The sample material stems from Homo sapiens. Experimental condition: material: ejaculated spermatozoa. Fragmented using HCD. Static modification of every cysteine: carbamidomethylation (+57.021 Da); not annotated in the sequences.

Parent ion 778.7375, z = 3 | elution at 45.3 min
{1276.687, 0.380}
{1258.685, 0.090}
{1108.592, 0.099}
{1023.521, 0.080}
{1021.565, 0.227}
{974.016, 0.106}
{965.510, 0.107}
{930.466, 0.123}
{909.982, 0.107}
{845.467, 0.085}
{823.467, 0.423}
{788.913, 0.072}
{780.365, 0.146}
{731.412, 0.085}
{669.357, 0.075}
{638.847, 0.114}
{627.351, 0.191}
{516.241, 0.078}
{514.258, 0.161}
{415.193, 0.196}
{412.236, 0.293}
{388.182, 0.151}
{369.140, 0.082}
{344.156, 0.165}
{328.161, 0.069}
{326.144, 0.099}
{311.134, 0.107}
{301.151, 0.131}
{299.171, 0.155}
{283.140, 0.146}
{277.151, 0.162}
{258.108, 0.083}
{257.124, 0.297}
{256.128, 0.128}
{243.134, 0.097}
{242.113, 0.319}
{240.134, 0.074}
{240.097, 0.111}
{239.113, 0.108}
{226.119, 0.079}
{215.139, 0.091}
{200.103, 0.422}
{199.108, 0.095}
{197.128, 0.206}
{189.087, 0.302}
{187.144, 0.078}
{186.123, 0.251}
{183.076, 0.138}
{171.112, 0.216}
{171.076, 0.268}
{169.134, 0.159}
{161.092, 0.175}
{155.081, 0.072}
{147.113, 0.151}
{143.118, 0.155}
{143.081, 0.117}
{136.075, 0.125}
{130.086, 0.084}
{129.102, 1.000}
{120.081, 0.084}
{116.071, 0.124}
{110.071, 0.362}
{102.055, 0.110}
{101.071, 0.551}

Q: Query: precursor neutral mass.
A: Multiplying (m/z − 1.00728) by 3 gives a neutral mass of 2333.191 Da.

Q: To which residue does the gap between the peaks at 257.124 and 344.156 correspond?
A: The difference is 87.032, which corresponds to serine (S), residue mass 87.032.

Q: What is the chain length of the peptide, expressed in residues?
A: 23 residues long.

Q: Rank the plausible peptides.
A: STAQQELDGKPASPTPVIVASHT, 99%

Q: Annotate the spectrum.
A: immonium Q = 101.071 | y1-H2O = 102.055 | immonium H = 110.071 | internal-VA-CO = 143.118 | a2 = 161.092 | internal-PV-CO = 169.134 | b2-H2O = 171.076 | internal-VA = 171.112 | internal-GK = 186.123 | b2 = 189.087 | internal-PV = 197.128 | internal-PT = 199.108 | internal-AQ = 200.103 | internal-EL-CO = 215.139 | y2-H2O = 239.113 | internal-QE-H2O = 240.097 | b3-H2O = 242.113 | internal-EL = 243.134 | internal-PAS = 256.128 | y2 = 257.124 | internal-QE = 258.108 | internal-TAQ-H2O = 283.140 | internal-TAQ = 301.151 | y3-H2O = 326.144 | internal-AQQ = 328.161 | y3 = 344.156 | b4 = 388.182 | y8²⁺ = 412.236 | y4 = 415.193 | y5 = 514.258 | b5 = 516.241 | y6 = 627.351 | y13²⁺ = 638.847 | y15²⁺ = 731.412 | y16²⁺ = 788.913 | y8 = 823.467 | y17²⁺ = 845.467 | y18²⁺ = 909.982 | y19²⁺ = 974.016 | y10 = 1021.565 | y11 = 1108.592 | y13-H2O = 1258.685 | y13 = 1276.687

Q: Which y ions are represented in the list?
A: y2, y3, y4, y5, y6, y8, y10, y11, y13, y15, y16, y17, y18 and y19.

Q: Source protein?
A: Coatomer subunit beta' (COPB2, P35606), residues 847 to 869.

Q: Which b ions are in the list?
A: b2, b4 and b5.

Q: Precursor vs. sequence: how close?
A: Theoretical m/z 778.7360; mass error +1.9 ppm.